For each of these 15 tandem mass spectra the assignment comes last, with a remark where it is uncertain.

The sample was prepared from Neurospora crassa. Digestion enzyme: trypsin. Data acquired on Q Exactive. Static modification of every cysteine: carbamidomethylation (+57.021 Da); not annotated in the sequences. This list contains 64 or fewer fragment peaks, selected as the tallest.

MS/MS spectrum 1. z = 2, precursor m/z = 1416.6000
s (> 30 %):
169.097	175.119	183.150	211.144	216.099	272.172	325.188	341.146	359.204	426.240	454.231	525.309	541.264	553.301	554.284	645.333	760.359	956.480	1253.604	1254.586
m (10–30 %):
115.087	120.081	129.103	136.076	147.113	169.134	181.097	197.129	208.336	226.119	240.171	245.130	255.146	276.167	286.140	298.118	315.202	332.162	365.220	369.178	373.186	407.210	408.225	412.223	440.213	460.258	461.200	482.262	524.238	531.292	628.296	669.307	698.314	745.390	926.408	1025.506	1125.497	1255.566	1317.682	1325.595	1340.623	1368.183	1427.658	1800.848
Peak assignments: y1 (175.119), b6-H3PO4 (553.301), y4 (554.284), b5-H3PO4 (440.213), y9 (1125.497), b3 (286.140), y11 (1325.595), y2 (276.167), y5 (669.307), imm. F (120.081), y3 (407.210), imm. Y (136.076), y7 (926.408)
Likeliest peptide: VDAAT(ph)LPAYEAGS(ph)VAEAQQEDFMTR isolated at M+2 [0.55]; alternatively VDAAT(ph)LPAY(ph)EAGSVAEAQQEDFMTR isolated at M+2 [0.20]; alternatively VDAATLPAY(ph)EAGS(ph)VAEAQQEDFMTR isolated at M+2 [0.10]
The doubt is over which residue is modified.
Looks chimeric with: MSPLNT(ph)DSSPFQSSPMSPVDNATSPR/2 at m/z 1415.61, with y2 (272.172), y3 (359.204), y5 (531.292), y6 (645.333), y7 (760.359), y9 (956.480)

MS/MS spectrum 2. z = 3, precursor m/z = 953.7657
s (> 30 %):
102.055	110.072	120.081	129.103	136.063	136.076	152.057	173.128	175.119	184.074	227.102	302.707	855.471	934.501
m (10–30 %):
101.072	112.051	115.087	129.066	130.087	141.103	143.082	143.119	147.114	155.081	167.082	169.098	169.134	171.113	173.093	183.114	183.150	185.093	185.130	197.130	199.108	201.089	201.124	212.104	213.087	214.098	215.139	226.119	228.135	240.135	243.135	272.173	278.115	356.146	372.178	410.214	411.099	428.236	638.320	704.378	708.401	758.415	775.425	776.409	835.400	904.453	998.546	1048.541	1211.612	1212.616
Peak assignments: y1 (175.119), y8 (934.501), imm. Y (136.076), imm. H (110.072), a1 (102.055), a2 (215.139), b2 (243.135), y9 (1048.541), y7-H2O++ (410.214), y6 (708.401), y10 isotope (1212.616), y10 (1211.612)
Likeliest peptide: ELLS(ph)GTHESGNEEALYNPETGVLYR isolated at M+1 [0.55]; alternatively ELLSGTHES(ph)GNEEALYNPETGVLYR isolated at M+1 [0.10]; alternatively ELLSGT(ph)HESGNEEALYNPETGVLYR isolated at M+1 [0.10]; alternatively anything else [0.25]
The doubt is over which residue is modified.

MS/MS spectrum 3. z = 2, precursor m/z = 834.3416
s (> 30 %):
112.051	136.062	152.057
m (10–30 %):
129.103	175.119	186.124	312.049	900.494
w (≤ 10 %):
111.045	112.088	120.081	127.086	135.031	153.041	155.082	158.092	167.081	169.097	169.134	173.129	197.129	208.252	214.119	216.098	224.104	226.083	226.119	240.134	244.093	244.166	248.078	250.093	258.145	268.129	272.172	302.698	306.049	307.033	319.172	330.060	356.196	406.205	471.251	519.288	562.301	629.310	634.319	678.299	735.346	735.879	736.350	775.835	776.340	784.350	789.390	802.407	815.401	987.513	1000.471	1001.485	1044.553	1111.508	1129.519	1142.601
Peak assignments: y1 (175.119), a2 (186.124), y5 (519.288), y4 (406.205), b2 (214.119), y8-H3PO4 (802.407), y6 (634.319), imm. R-NH3 (112.088), y12-H3PO4++ (678.299), y1-NH3 (158.092), y3 (319.172), b4 (471.251)
Likeliest peptide: NVKES(ph)ES(ph)VDISGSR isolated at M+1 [0.90]

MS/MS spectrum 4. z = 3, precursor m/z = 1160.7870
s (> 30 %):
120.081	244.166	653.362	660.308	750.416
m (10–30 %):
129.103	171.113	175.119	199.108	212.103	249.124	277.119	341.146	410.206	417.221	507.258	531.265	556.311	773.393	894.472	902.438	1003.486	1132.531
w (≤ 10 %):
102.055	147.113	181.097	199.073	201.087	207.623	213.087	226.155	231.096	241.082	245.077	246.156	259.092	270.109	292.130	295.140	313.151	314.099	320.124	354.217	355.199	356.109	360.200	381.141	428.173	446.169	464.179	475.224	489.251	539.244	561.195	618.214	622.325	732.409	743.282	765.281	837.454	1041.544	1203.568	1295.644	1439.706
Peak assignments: y6 (660.308), imm. F (120.081), y7 (773.393), y5 (531.265), y9 (1003.486), y4 (417.221), y1 (175.119), y8 (902.438), int. PNE (341.146), b2 (277.119), y10 (1132.531), int. PTPN (410.206), a2 (249.124), imm. E (102.055), y2 (246.156), y11 (1203.568), int. TPN (313.151), int. PTPNE (539.244), y3 (360.200), b4 (475.224), int. TPN-H2O (295.140)
Likeliest peptide: FEPTPNESAEDMEEEDES(ph)EAETEIENGNAR isolated at M+2 [0.40]; alternatively FEPTPNES(ph)AEDMEEEDESEAETEIENGNAR isolated at M+2 [0.35]; alternatively FEPT(ph)PNESAEDMEEEDESEAETEIENGNAR isolated at M+2 [0.15]
The doubt is over which residue is modified.

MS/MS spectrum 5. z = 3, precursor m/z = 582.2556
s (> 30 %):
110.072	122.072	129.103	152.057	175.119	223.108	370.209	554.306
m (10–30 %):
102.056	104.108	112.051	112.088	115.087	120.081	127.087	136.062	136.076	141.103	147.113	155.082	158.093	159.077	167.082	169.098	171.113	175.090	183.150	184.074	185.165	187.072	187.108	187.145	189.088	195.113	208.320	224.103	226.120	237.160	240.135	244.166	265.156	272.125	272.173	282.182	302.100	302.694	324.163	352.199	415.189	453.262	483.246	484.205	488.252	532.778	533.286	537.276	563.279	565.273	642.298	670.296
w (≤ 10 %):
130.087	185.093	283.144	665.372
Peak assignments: y1-H2O (129.103), y1 (147.113), imm. F (120.081), b6-H3PO4 (670.296), y6 (563.279), imm. R-NH3 (112.088), imm. E (102.056), y10++ (488.252), y1-NH3 (130.087)
Likeliest peptide: SRNNS(ph)EPPFASGANSK isolated at M+2 [0.20]; alternatively S(ph)RNNSEPPFASGANSK isolated at M+2 [0.20]; alternatively anything else [0.60]
The doubt is over which residue is modified.

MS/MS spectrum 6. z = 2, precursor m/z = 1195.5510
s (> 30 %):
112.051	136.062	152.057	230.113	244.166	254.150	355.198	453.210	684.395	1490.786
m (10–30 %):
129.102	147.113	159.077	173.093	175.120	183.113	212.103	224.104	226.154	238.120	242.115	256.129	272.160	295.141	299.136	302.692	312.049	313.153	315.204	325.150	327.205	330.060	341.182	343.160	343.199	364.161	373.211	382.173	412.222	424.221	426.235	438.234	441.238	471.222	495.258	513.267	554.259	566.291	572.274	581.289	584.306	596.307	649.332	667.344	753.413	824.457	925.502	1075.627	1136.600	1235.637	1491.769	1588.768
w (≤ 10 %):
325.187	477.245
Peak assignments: y2 (244.166), y3-H2O (355.198), y6 (684.395), b3-H2O (254.150), int. SAA (230.113), y1 (147.113), y1-H2O (129.102), b3 (272.160), int. PSA (256.129), y3 (373.211), y2-H2O (226.154), b2-H2O (183.113), int. PTLE (441.238), b7-H2O (584.306), b4 (343.199), y7-H3PO4 (753.413), y8-H3PO4 (824.457), b6-H2O (513.267), a4 (315.204), int. PSAVA (426.235), int. SAA-H2O (212.103), y9-H3PO4 (925.502), int. PSA-H2O (238.120), b5-H2O (412.222), y16-H2O (1588.768), b4-H2O (325.187)
Likeliest peptide: LSAASTAT(ph)PSAVASATAS(ph)PTLEPK isolated at M+1 [0.45]; alternatively LSAASTATPSAVAS(ph)ATAS(ph)PTLEPK isolated at M+1 [0.30]; alternatively LSAASTATPS(ph)AVASATAS(ph)PTLEPK isolated at M+1 [0.10]; alternatively anything else [0.15]
The doubt is over which residue is modified.

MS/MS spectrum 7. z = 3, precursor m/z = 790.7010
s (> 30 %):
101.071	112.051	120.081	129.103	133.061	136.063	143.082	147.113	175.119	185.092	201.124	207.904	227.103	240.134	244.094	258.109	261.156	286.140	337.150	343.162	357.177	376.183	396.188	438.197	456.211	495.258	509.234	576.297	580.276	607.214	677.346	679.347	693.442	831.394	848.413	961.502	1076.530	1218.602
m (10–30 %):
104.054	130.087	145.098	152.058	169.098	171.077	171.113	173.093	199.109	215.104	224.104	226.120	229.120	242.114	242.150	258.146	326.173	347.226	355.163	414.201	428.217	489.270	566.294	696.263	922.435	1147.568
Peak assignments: nothing assigned
Likeliest peptide: no peptide assigned

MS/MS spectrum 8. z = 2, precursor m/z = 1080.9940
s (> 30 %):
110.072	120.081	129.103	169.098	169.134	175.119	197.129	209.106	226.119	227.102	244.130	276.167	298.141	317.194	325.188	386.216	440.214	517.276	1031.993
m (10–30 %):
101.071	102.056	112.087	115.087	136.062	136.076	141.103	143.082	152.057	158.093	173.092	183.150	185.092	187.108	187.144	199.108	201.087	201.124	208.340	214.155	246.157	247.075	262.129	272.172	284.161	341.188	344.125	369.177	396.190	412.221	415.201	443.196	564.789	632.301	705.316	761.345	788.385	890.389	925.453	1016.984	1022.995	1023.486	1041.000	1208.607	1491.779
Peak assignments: y1 (175.119), y3 (386.216), imm. Q (101.071), imm. E (102.056), b3 (344.125), y1-NH3 (158.093), y11-H3PO4 (1208.607), b2 (247.075), a4 (415.201), b4 (443.196), imm. R-NH3 (112.087), y8-H3PO4 (925.453)
Likeliest peptide: MDPVQPVSPVSPLMES(ph)PNR isolated at M+1 [0.55]; alternatively anything else [0.45]

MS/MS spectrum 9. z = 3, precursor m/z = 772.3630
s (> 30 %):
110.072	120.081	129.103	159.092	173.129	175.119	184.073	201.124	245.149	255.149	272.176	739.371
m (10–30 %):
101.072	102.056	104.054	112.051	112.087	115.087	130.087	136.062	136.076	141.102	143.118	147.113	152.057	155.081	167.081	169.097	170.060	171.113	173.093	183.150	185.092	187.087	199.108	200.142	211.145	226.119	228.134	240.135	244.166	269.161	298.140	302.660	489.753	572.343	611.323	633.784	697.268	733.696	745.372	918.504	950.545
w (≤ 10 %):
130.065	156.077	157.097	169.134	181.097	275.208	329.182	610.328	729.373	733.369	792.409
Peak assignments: a2 (173.129), y1 (175.119), b2 (201.124), y4++ (245.149), parent-H3PO4+++ (739.371), y5++ (302.660), y11++ (633.784), imm. R-NH3 (112.087), int. AGV (228.134), a3 (244.166), imm. M (104.054), b10-H3PO4 (950.545), b4 (329.182)
Likeliest peptide: SLAGVLRPSS(ph)PTSMMDDSARR isolated at M+1 [0.60]; alternatively SLAGVLRPS(ph)SPTSMMDDSARR isolated at M+1 [0.20]; alternatively anything else [0.20]
The doubt is over which residue is modified.

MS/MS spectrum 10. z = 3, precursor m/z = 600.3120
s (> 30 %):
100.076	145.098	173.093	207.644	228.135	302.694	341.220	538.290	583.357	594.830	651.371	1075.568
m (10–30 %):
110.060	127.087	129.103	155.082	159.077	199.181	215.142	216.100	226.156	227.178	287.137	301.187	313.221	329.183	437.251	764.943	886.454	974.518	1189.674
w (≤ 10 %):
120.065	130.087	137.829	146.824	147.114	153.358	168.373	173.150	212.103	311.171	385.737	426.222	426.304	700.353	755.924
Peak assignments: nothing assigned
Likeliest peptide: unidentified

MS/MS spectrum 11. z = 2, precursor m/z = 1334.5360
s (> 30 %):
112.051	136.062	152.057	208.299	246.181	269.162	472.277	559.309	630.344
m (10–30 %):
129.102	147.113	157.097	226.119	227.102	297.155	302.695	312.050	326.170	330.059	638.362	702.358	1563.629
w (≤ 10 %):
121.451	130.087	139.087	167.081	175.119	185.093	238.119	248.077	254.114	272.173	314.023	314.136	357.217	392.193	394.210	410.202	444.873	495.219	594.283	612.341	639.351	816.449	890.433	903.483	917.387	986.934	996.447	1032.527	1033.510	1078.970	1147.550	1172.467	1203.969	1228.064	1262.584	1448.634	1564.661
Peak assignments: y4 (472.277), y5 (559.309), y2 (246.181), y6 (630.344), b4-H3PO4 (297.155), a2 (129.102), int. PE (227.102), int. PEV (326.170), b2 (157.097), y1 (147.113), b3-H3PO4 (226.119), int. SPE (314.136), y9 (903.483), b5-H3PO4 (394.210), int. PS (185.093), y11 (1147.550), y10 (1032.527), y14 (1448.634), y12 (1262.584), y3-H2O (357.217), y1-NH3 (130.087), int. PS-H2O (167.081), y8 (816.449), y6-H2O (612.341), b2-H2O (139.087)
Likeliest peptide: GVS(ph)APSSTT(ph)GVDADDDESSVASPEVK isolated at M+1 [0.20]; alternatively GVS(ph)APSST(ph)TGVDADDDESSVASPEVK isolated at M+1 [0.20]; alternatively GVS(ph)APSS(ph)TTGVDADDDESSVASPEVK isolated at M+1 [0.20]; alternatively GVS(ph)APS(ph)STTGVDADDDESSVASPEVK isolated at M+1 [0.15]; alternatively anything else [0.25]
The doubt is over which residue is modified.

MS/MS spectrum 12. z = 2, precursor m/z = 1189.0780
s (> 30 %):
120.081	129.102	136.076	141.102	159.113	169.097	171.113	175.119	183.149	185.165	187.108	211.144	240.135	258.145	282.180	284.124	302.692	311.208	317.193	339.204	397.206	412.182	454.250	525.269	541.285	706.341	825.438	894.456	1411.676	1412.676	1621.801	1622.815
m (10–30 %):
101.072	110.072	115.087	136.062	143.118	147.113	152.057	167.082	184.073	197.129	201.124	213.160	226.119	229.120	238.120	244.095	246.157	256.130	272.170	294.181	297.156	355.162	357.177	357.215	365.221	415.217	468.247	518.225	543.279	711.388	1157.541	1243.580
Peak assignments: b3-H2O (240.135), b4-H2O (339.204), y1 (175.119), y14-H3PO4 isotope (1412.676), b3 (258.145), y14-H3PO4 (1411.676), imm. F (120.081), int. AP (169.097), y14-H3PO4++ (706.341), y5 (541.285), y16-H3PO4 isotope (1622.815), b2 (171.113), int. PL-CO (183.149), int. AP-CO (141.102), int. SV (187.108), y16-H3PO4 (1621.801), y9-H3PO4 (894.456), int. PL (211.144), y4 (454.250), int. VL-CO (185.165), int. APL (282.180), int. SV-CO (159.113), int. LDAP (397.206), y3 (317.193), y8 (825.438), int. DAP (284.124), a2 (143.118), int. VL (213.160), imm. H (110.072), y7 (711.388), y2 (246.157), int. PAS (256.130), int. LS (201.124), b4 (357.215), int. LD (229.120), y12-H3PO4 (1243.580), int. SVLD (415.217), int. PASFD (518.225), int. PAS-H2O (238.120)
Likeliest peptide: GLSVLDAPLPASFDS(ph)NGISHAAR isolated at M+2 [0.99]

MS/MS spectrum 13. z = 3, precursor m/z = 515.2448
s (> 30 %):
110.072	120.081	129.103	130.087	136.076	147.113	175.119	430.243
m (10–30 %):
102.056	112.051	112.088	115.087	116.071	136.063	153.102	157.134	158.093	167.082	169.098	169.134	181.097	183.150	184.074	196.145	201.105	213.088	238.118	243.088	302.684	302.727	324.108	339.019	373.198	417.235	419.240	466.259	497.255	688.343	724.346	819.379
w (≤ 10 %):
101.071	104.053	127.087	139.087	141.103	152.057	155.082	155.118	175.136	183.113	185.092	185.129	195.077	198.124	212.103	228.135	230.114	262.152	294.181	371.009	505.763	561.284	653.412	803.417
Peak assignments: y1 (175.119), imm. Y (136.076), y4 (430.243), imm. R-NH3 (112.088), y1-NH3 (158.093), y6 (724.346), b7 (819.379), b2 (324.108), y5 (561.284), imm. M (104.053), y2 (262.152)
Likeliest peptide: RS(ph)PPSTIYMPASR isolated at M+1 [0.50]; alternatively RSPPS(ph)TIYMPASR isolated at M+1 [0.10]; alternatively RSPPST(ph)IYMPASR isolated at M+1 [0.05]; alternatively anything else [0.35]
The doubt is over which residue is modified.

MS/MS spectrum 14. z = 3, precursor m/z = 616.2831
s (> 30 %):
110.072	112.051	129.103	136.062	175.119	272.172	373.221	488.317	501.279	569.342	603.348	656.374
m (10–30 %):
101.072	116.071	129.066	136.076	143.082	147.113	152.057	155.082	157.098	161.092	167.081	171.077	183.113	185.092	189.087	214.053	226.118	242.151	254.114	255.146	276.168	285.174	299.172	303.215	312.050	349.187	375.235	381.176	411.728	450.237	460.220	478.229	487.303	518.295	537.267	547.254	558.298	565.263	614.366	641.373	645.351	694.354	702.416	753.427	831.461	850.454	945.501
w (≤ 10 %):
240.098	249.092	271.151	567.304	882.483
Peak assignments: y1-H2O (129.103), b2 (143.082), y11-H3PO4++ (547.254), y1 (147.113), y5++ (271.151)
Likeliest peptide: AALLNGDET(ph)PAGDAEPPK isolated at M+1 [0.25]; alternatively QQET(ph)TSFQNEISARK [0.05]; alternatively anything else [0.70]
Another sequence also explains some of the peaks.

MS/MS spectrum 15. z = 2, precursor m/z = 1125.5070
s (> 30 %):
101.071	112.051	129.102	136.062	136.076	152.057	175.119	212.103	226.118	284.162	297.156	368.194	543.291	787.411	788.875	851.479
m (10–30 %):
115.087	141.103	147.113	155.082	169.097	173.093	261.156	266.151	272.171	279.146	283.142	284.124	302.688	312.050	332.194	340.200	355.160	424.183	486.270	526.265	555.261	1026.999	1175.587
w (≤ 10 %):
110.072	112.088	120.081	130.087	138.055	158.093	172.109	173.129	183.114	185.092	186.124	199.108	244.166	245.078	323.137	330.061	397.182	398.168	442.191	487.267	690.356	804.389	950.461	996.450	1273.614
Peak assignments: y5 (543.291), b3 (297.156), imm. Q (101.071), y1-H2O (129.102), int. APG (226.118), y7 (787.411), b4 (368.194), imm. Y (136.076), y5-NH3 (526.265), int. APGE (355.160), b2 (169.097), y11 (1175.587), int. PGE (284.124), int. PNA (283.142), y1 (147.113), a2 (141.103), b3-H2O (279.146), a4 (340.200), y2 (261.156), y3 (332.194), imm. F (120.081), int. PNAN (397.182), y6 (690.356), y1-NH3 (130.087)
Likeliest peptide: APQAPGEAS(ph)PSPGAYPFPNANK isolated at M+2 [0.75]; alternatively APQAPGEASPS(ph)PGAYPFPNANK isolated at M+2 [0.25]
The doubt is over which residue is modified.